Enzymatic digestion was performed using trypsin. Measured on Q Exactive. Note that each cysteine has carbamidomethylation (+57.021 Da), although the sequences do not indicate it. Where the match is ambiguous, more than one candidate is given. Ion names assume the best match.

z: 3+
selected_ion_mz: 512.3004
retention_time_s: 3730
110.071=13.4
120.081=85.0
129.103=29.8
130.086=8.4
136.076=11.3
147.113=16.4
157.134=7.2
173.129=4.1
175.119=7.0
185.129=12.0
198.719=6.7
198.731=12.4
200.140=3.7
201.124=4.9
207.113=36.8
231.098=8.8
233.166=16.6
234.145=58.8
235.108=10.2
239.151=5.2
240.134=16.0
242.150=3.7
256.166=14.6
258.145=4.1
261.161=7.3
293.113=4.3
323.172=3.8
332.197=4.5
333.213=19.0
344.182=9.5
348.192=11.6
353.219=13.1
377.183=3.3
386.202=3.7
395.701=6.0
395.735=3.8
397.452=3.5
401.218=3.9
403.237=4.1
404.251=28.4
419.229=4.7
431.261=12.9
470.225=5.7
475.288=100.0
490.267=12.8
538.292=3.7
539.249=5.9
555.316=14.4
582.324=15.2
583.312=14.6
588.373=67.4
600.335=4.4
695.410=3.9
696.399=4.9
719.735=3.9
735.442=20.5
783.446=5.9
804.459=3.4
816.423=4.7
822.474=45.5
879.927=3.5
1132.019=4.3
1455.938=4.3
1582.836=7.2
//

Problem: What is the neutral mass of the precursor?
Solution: It comes to 1533.879 Da, via (m/z − 1.00728) × 3.

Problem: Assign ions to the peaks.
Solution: 147.113 is y1+ | 234.145 is y2+ | 333.213 is y3+ | 404.251 is y4+ | 475.288 is y5+ | 588.373 is y6+ | 735.442 is y7+ | 822.474 is y8+ | 600.335 is b5+ | 129.103 is y1-H2O+ | 130.086 is y1-NH3+ | 804.459 is y8-H2O+ | 239.151 is b2-H2O+ | 240.134 is b2-NH3+ | 120.081 is b2-H2O++ | 470.225 is b4-NH3+ | 582.324 is b5-H2O+ | 583.312 is b5-NH3+ | 695.410 is b6-H2O+ | 696.399 is b6-NH3+ | 157.134 is int(IA-CO) | 173.129 is int(LS-CO) | 185.129 is int(IA) | 201.124 is int(LS) | 207.113 is int(SF-CO) | 231.098 is int(TE) | 233.166 is int(FI-CO) | 235.108 is int(SF) | 242.150 is int(AAV) | 256.166 is int(IAA) | 258.145 is int(AVS) | 261.161 is int(FI) | 332.197 is int(FIA) | 344.182 is int(TEL) | 348.192 is int(LSF) | 403.237 is int(FIAA) | 419.229 is int(SFIA)

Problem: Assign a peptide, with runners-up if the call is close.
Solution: QKTELLSFIAAVSK
Certainty: high, 99%

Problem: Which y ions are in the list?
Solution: y1, y2, y3, y4, y5, y6, y7 and y8.